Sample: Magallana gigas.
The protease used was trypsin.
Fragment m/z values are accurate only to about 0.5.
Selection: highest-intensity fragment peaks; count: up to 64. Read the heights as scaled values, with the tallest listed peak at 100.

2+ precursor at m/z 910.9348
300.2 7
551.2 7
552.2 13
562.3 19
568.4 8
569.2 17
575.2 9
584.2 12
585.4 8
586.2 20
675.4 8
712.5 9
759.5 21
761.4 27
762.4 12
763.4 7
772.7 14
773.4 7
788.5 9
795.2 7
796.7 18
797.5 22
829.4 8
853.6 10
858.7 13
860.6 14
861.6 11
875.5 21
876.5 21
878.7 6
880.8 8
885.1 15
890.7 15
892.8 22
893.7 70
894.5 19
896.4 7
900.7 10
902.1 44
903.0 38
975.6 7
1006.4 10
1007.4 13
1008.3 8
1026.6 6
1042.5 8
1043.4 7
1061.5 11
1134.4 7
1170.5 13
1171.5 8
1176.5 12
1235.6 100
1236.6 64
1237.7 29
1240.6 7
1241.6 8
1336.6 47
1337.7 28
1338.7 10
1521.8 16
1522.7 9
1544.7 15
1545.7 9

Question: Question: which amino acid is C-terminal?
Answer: Residue: lysine (K).

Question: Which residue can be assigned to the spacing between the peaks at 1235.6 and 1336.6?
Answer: Gap 101.0: threonine (T), residue mass 101.0.

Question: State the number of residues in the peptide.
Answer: A total of 17 residues.

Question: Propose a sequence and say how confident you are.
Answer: NNAGQTPYDVADSEVLK (very strong)

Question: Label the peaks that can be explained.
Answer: 575.2: y5, 761.4: y7, 860.6: y8, 975.6: y9, 1235.6: y11, 1336.6: y12, 1521.8: y14, 300.2: b3, 586.2: b6, 568.4: b6-H2O, 569.2: b6-NH3, 829.4: b8-NH3, 1042.5: b10-H2O, 1544.7: b15-NH3, 902.1: precursor-H2O^2+, 762.4: y7 13C, 1236.6: y11 13C, 1337.7: y12 13C, 1522.7: y14 13C, 1545.7: b15-NH3 13C

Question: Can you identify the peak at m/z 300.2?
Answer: m/z 300.2 is identified as b3, representing the first 3 residues (NNA), charge 1+.

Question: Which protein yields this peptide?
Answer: Protein phosphatase 1 regulatory subunit 12B (CGI_10013111, K1P3Q3), residues 266 to 282; the same sequence is also encoded elsewhere (other genes: 2).

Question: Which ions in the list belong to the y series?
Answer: y5, y7, y8, y9, y11, y12 and y14.

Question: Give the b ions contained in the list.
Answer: b3 and b6.